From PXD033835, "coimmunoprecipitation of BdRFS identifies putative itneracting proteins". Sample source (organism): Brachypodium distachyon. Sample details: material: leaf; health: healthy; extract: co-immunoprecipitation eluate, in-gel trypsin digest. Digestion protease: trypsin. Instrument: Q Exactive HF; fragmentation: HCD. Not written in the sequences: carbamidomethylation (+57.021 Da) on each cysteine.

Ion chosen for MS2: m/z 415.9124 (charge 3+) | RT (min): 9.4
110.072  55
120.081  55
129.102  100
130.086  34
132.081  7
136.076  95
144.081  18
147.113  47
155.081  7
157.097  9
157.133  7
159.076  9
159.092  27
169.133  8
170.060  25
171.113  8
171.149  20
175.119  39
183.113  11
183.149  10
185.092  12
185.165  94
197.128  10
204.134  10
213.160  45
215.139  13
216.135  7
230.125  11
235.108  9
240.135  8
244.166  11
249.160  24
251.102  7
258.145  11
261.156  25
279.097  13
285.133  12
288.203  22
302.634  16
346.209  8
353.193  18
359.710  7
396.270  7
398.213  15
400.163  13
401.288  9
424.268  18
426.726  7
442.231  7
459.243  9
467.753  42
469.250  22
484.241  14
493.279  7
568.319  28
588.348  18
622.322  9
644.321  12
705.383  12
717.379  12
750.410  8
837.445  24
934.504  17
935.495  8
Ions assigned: {"y1 +K": 147.113, "y3 +AQ": 346.209, "y4 +F": 493.279, "y5 +E": 622.322, "y6 +K": 750.410, "y7 +S": 837.445, "y8 +P": 934.504, "y8²⁺": 467.753, "b2 +LV": 213.160, "y1-H2O": 129.102, "y1-NH3": 130.086, "y2-NH3": 258.145, "y8-NH3²⁺": 459.243, "a2": 185.165, "internal PSKE": 442.231, "imm(F)": 120.081}
Proposed sequence: LVVPSKEFAQK (99%)
Modifications: none
Elemental formula: C58H96N14O16
Calculated monoisotopic mass: 1244.7129 Da
Precursor error: +2.0 ppm
Explained intensity: 40%
Cleavages seen: 8 of 10
Protein match: Nucleoside diphosphate kinase (NDPK4, V9NBF1)
Position in protein: 129-139
Taxon: Brachypodium distachyon
Measured neutral mass: 1244.715 Da
Order taken from the database: L1-V2, A9-Q10